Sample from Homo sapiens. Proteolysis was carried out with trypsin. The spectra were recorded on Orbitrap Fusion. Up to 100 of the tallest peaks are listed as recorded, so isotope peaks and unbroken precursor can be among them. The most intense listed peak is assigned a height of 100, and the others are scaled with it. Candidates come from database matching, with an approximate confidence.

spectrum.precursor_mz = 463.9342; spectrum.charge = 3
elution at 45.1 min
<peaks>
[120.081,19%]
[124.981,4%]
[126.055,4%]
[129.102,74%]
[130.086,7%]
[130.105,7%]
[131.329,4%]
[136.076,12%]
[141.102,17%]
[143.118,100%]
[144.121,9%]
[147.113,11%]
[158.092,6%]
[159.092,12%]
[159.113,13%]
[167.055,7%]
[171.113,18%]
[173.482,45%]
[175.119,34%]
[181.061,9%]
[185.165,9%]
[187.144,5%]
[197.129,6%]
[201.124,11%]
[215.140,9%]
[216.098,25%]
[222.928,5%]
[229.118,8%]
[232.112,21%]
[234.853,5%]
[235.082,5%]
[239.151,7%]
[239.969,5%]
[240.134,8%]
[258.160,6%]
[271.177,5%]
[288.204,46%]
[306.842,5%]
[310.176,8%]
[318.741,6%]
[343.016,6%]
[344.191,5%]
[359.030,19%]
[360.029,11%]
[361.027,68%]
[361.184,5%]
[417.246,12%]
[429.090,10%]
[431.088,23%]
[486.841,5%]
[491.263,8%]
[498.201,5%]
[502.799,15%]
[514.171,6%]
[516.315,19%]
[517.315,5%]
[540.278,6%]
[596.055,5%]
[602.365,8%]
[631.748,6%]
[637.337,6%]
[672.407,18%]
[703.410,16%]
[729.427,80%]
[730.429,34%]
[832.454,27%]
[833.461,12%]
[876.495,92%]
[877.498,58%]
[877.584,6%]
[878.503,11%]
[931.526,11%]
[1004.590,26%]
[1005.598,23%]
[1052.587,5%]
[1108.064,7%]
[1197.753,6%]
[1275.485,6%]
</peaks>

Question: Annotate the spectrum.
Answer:
ion	m/z
F immonium	120.081
a2+	143.118
a2+ 13C	144.121
y1-NH3+	158.092
b2+	171.113
y1+	175.119
VE-CO internal	201.124
SQ internal	216.098
VE internal	229.118
b3-H2O+	240.134
y2-NH3+	271.177
y2+	288.204
SQK internal	344.191
y3+	417.246
SQKF internal	491.263
y9++	502.799
y4+	516.315
y4+ 13C	517.315
y6+	672.407
y7+	729.427
y7+ 13C	730.429
y8+	876.495
y8+ 13C	877.498
y8+ 13C2	878.503
y9+	1004.590
y9+ 13C	1005.598

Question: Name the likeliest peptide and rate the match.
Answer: AVSQKFGGVVELR
Est. probability: 99%
Alternatives: none